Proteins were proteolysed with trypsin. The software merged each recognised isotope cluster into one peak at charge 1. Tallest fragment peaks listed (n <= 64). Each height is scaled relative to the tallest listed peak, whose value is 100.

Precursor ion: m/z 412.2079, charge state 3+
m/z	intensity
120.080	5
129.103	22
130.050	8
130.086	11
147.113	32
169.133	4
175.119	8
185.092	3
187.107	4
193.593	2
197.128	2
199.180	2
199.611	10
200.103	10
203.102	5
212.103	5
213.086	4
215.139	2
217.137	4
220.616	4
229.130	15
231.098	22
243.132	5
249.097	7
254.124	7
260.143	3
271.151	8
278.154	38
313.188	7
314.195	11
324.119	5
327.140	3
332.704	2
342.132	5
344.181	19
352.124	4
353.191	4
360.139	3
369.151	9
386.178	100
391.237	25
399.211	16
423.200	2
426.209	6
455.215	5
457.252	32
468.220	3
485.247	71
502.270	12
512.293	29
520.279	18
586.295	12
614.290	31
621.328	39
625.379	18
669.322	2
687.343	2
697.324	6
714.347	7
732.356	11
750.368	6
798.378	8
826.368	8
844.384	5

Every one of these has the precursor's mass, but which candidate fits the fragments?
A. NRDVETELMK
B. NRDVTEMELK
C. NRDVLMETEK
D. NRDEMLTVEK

Answer: A, NRDVETELMK.

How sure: secure, 99%
Identified fragments: 147.113 y1 | 278.154 y2 | 391.237 y3 | 520.279 y4 | 621.328 y5 | 750.368 y6 | 271.151 b2 | 386.178 b3 | 193.593 b3++ | 485.247 b4 | 614.290 b5 | 844.384 b7 | 129.103 y1-H2O | 130.086 y1-NH3 | 260.143 y2-H2O | 502.270 y4-H2O | 732.356 y6-H2O | 254.124 b2-NH3 | 369.151 b3-NH3 | 468.220 b4-NH3 | 697.324 b6-H2O | 826.368 b7-H2O | 457.252 a4 | 586.295 a5 | 203.102 int ET-CO | 213.086 int ET-H2O | 215.139 int EL-CO | 231.098 int ET | 243.132 int EL | 342.132 int ETE-H2O | 344.181 int TEL | 360.139 int ETE